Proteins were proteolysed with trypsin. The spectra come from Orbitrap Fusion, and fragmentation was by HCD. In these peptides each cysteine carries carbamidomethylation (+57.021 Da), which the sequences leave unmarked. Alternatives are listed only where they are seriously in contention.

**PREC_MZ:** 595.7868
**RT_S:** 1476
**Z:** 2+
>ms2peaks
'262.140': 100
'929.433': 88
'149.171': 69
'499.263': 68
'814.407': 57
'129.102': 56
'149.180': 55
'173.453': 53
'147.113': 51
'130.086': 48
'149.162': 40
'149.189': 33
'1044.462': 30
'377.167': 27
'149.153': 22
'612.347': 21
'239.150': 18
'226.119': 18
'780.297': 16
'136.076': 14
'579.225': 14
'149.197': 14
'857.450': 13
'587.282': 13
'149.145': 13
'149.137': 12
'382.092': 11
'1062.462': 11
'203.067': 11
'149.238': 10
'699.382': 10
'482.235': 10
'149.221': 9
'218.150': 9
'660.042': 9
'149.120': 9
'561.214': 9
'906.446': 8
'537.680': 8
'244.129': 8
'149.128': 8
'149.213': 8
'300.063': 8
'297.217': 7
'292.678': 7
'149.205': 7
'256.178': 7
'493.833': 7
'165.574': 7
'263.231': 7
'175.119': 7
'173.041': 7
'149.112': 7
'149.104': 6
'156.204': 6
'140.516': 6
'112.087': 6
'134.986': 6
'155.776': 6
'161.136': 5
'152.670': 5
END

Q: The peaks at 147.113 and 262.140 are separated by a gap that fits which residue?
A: Taking the difference yields 115.027, in agreement with aspartate (D), residue mass 115.027.

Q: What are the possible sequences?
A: VRQDISDDDK (99%)

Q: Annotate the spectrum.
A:
262.14	y2
929.43	b8
499.26	b4
814.41	b7
129.10	y1-H2O
147.11	y1
130.09	y1-NH3
1044.46	b9
377.17	y3
612.35	b5
239.15	b2-NH3
579.23	y5
203.07	internal-SD
699.38	b6
482.24	b4-NH3
561.21	y5-H2O
244.13	y2-H2O
256.18	b2
112.09	R-NH3 immonium

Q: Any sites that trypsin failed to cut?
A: It contains 1, located after R2.

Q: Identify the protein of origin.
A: Efflux transporter, RND family, MFP subunit (HMPREF0397_1343, D5RDQ8), residues 223 to 232.

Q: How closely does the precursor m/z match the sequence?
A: The error is +1.3 ppm, given a calculated m/z of 595.7860.